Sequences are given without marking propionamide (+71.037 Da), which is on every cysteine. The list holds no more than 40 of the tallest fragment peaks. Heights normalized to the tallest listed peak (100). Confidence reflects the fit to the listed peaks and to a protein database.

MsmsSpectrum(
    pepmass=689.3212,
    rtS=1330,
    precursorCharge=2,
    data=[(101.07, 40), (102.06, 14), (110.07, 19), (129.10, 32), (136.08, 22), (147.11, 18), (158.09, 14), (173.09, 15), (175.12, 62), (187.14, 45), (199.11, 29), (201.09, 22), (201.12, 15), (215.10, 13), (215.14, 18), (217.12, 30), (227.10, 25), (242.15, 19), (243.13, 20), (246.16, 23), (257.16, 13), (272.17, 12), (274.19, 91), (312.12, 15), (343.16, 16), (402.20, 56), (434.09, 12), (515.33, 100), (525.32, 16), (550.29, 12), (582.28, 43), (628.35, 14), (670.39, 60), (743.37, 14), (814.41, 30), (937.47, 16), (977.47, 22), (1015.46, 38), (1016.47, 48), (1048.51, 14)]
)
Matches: {"EAEAYAN[+0.9840]EVQPR": 0.98}
Chemical formula: C58H88N16O23
Calculated monoisotopic mass: 1376.6208 Da
Intensity explained: 27%
Bond coverage: 8 of 11
Measured neutral mass: 1376.628 Da
Stretches of unproven order: E1-A2, E8-Q10
Labelled peaks: 101.07 immonium Q, 102.06 a1, 136.08 immonium Y, 158.09 y1-17, 173.09 a2, 175.12 y1, 201.09 b2, 272.17 y2, 312.12 b3-18, 628.35 y5, 743.37 y6, 814.41 y7, 977.47 y8, 1048.51 y9

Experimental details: The proteins were cleaved with trypsin. Measured on Q Exactive.